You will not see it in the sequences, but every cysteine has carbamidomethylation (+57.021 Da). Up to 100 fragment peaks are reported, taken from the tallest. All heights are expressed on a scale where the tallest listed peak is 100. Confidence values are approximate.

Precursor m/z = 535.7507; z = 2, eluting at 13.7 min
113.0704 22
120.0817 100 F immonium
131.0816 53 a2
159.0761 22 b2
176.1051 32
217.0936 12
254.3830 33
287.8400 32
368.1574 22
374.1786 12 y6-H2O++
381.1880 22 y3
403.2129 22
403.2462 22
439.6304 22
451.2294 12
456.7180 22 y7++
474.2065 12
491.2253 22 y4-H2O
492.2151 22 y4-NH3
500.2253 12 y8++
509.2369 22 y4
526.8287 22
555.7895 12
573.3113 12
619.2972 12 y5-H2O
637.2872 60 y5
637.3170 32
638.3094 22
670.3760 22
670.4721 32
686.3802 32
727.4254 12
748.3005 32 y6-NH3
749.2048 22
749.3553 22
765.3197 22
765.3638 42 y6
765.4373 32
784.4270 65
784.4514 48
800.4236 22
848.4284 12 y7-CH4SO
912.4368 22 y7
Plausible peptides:
* ASFQQQM[Oxidation]SK	firm, 99%
PTMs: oxidation on M7
Elemental formula: C44H71N13O16S
Calculated mass: 1069.4862 Da
Share of listed intensity explained: 42%
Observed mass: 1069.487 Da
Order not fixed by the main ion series: M7-K9

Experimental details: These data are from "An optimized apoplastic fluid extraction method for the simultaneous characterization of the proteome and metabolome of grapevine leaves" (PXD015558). Sample origin: Vitis vinifera. Protease: trypsin. Acquisition instrument: TripleTOF 6600.